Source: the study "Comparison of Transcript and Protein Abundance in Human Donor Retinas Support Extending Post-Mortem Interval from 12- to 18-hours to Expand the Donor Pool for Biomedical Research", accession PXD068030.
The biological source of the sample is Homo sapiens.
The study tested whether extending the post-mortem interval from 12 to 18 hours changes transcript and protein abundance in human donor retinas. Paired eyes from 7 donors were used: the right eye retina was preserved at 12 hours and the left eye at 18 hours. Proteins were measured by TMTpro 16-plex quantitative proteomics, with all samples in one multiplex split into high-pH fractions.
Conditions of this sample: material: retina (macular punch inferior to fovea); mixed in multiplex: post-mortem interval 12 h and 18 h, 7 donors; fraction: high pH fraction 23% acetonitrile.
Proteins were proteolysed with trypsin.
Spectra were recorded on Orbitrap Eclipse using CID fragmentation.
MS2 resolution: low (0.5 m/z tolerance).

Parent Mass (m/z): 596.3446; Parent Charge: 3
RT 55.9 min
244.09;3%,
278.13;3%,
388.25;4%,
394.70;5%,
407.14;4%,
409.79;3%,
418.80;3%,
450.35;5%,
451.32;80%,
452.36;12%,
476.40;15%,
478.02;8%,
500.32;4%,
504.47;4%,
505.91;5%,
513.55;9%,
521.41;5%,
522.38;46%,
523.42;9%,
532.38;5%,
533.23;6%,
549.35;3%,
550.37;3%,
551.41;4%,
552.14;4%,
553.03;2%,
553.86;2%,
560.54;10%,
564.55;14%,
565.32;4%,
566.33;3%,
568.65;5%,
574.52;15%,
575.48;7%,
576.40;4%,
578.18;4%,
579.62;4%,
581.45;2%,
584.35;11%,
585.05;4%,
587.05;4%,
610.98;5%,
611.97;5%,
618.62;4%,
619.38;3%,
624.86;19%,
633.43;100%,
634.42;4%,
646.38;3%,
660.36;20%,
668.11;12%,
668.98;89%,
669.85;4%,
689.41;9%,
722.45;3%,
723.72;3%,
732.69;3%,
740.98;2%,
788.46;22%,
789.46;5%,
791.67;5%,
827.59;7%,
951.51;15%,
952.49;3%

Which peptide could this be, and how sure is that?
1. [+304.2071]-AAIEVYNEAAK[+304.2071] (high, 99%)

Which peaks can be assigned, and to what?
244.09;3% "?",
278.13;3% "?",
388.25;4% "?",
394.70;5% "b5^2",
407.14;4% "?",
409.79;3% "?",
418.80;3% "y5^2",
450.35;5% "?",
451.32;80% "y1",
452.36;12% "y1 isotope",
476.40;15% "b6^2",
478.02;8% "?",
500.32;4% "y6^2",
504.47;4% "?",
505.91;5% "?",
513.55;9% "?",
521.41;5% "?",
522.38;46% "y2",
523.42;9% "y2 isotope",
532.38;5% "a3",
533.23;6% "?",
549.35;3% "?",
550.37;3% "?",
551.41;4% "?",
552.14;4% "?",
553.03;2% "?",
553.86;2% "?",
560.54;10% "?",
564.55;14% "?",
565.32;4% "?",
566.33;3% "?",
568.65;5% "?",
574.52;15% "?",
575.48;7% "?",
576.40;4% "?",
578.18;4% "?",
579.62;4% "?",
581.45;2% "?",
584.35;11% "?",
585.05;4% "?",
587.05;4% "?",
610.98;5% "?",
611.97;5% "?",
618.62;4% "?",
619.38;3% "?",
624.86;19% "?",
633.43;100% "b9^2",
634.42;4% "?",
646.38;3% "?",
660.36;20% "?",
668.11;12% "?",
668.98;89% "b10^2",
669.85;4% "?",
689.41;9% "b4",
722.45;3% "y4",
723.72;3% "?",
732.69;3% "?",
740.98;2% "?",
788.46;22% "b5",
789.46;5% "b5 isotope",
791.67;5% "?",
827.59;7% "?",
951.51;15% "b6",
952.49;3% "b6 isotope"

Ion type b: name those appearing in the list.
b4, b5, b6, b9 and b10.

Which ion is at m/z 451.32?
It is y1 at m/z 451.32: the last residue (K), charge 1+.

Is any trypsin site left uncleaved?
Missed sites: 0.

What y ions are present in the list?
y1, y2, y4, y5 and y6.